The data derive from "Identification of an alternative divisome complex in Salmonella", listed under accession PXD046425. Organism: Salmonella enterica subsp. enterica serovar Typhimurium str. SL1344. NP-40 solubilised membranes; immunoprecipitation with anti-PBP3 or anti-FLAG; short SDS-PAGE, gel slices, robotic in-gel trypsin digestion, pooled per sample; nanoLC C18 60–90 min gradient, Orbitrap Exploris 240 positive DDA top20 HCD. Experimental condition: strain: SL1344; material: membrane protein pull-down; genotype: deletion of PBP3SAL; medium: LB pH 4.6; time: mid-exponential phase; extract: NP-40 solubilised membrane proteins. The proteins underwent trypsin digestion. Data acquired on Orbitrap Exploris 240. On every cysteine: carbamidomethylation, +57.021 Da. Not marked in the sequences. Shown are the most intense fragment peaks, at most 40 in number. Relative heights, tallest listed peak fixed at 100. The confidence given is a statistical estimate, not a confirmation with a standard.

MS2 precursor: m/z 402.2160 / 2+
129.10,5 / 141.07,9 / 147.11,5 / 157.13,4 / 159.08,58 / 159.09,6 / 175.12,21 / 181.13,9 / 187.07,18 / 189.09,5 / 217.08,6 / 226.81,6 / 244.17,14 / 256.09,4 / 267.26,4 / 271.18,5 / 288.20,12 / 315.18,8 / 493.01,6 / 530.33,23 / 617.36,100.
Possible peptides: {"DASELLR": "probable"}
Calculated monoisotopic mass: 802.4185 Da | Intensity explained: 77%
Fragment matches: 175.12 -> y1 | 288.20 -> y2 | 530.33 -> y4 | 617.36 -> y5 | 187.07 -> b2 | 271.18 -> y2-NH3 | 256.09 -> b3-H2O | 159.08 -> a2 | 189.09 -> int(SE-CO) | 217.08 -> int(SE)